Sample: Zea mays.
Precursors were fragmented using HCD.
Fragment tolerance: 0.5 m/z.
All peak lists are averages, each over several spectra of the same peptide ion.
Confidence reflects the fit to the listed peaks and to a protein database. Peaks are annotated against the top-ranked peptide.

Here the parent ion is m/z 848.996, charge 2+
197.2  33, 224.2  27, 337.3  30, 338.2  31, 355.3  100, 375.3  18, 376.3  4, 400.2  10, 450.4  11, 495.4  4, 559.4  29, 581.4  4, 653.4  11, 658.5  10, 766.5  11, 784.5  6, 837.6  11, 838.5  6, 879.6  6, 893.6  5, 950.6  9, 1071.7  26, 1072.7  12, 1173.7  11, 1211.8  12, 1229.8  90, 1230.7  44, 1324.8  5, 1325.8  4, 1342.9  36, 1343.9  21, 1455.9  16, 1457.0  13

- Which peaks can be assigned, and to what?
  375.3 y3 | 559.4 y5 | 658.5 y6 | 1071.7 y10 | 1229.8 y12 | 1342.9 y13 | 1455.9 y14 | 355.3 b3 | 1211.8 y12-H2O | 1324.8 y13-H2O | 224.2 b2-H2O | 337.3 b3-H2O | 338.2 b3-NH3 | 450.4 b4-H2O | 893.6 b9-H2O | 376.3 y3 isotope | 1072.7 y10 isotope | 1230.7 y12 isotope | 1343.9 y13 isotope | 1457.0 y14 isotope

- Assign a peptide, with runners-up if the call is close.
  QLLLGTIGDQVLALDK
Conf.: 0.99

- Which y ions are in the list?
  y3, y5, y6, y10, y12, y13 and y14.

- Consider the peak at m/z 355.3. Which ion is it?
  You are looking at b3 at m/z 355.3, which corresponds to the first 3 residues (QLL), charge 1+.

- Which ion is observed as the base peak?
  The ion b3 gives the peak at m/z 355.3; it corresponds to the first 3 residues (QLL), charge 1+.